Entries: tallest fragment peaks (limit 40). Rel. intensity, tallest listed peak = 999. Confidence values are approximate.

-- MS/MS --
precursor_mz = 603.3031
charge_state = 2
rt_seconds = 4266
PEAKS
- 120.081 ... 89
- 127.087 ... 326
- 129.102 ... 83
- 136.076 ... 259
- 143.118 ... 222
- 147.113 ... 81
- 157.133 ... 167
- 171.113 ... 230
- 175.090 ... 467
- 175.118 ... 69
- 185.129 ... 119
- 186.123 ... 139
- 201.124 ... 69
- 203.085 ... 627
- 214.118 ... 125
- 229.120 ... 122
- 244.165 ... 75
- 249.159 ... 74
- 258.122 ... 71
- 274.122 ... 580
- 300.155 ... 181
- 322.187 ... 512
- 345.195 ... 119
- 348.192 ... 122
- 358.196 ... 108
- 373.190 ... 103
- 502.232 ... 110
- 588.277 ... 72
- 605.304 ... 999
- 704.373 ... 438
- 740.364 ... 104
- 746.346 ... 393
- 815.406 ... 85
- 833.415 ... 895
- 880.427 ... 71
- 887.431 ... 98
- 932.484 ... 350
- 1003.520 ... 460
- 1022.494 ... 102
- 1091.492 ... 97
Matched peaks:
imm. F: 120.081
internal-AV-CO: 143.118
internal-AV: 171.113
a2: 175.090
y1: 175.118
internal-VE-CO: 201.124
b2: 203.085
internal-VE: 229.120
b3: 274.122
internal-AVE: 300.155
y2: 322.187
a4: 345.195
b4: 373.190
b5: 502.232
y5-NH3: 588.277
y5: 605.304
y6: 704.373
y7-H2O: 815.406
y7: 833.415
y8: 932.484
y9: 1003.520
Candidate sequences:
1) AMAVEVPADFR: high, 99%
Modified residues: none
Formula: C53H84N14O16S
Share of listed intensity explained: 72%
Bond coverage: 7 of 10
Observed mass: 1204.592 Da
Order not shown by the fragments: A1-M2, P7-D9

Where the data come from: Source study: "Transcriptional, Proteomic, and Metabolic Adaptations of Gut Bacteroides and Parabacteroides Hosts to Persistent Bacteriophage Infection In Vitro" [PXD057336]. The proteins were cleaved with trypsin. Acquired on Orbitrap Exploris 480 with HCD.